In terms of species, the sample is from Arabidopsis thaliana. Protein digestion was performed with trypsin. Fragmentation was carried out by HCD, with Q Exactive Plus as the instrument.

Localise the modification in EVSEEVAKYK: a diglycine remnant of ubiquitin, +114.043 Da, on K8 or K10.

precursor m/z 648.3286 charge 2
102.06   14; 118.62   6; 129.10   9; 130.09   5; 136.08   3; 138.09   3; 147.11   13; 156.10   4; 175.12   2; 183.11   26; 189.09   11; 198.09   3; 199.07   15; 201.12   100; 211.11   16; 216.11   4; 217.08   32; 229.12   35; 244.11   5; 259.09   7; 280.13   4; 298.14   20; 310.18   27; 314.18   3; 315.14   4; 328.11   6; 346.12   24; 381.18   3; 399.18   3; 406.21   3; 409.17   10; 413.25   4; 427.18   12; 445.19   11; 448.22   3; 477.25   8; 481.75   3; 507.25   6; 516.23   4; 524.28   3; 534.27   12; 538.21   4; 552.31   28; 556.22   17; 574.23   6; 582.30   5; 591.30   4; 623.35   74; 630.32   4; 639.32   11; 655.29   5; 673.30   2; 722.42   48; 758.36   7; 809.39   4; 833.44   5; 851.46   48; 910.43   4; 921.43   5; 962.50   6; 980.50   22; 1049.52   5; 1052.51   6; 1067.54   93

K8 accounts for y1 at 147.11 and y2 at 310.18, which K10 cannot do. The answer is K8, corresponding to EVSEEVAK(+114.04)YK.

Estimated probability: 99%
Fragment ions:
- a1, 102.06
- y1-H2O, 129.10
- y1-NH3, 130.09
- immonium Y, 136.08
- y1, 147.11
- int SE-CO, 189.09
- int SE-H2O, 199.07
- a2, 201.12
- b2-H2O, 211.11
- int SE, 217.08
- b2, 229.12
- int EE, 259.09
- b3-H2O, 298.14
- y2, 310.18
- int AK(+114.04), 314.18
- int SEE-H2O, 328.11
- int SEE, 346.12
- int K(+114.04)Y, 406.21
- int VAK(+114.04), 413.25
- b4-H2O, 427.18
- b4, 445.19
- int AK(+114.04)Y, 477.25
- y7-H2O++, 481.75
- y8++, 534.27
- y3, 552.31
- b5-H2O, 556.22
- b5, 574.23
- y4, 623.35
- parent-H2O++, 639.32
- b6-H2O, 655.29
- b6, 673.30
- y5, 722.42
- y6-H2O, 833.44
- y6, 851.46
- y7-H2O, 962.50
- y7, 980.50
- y8-H2O, 1049.52
- y8, 1067.54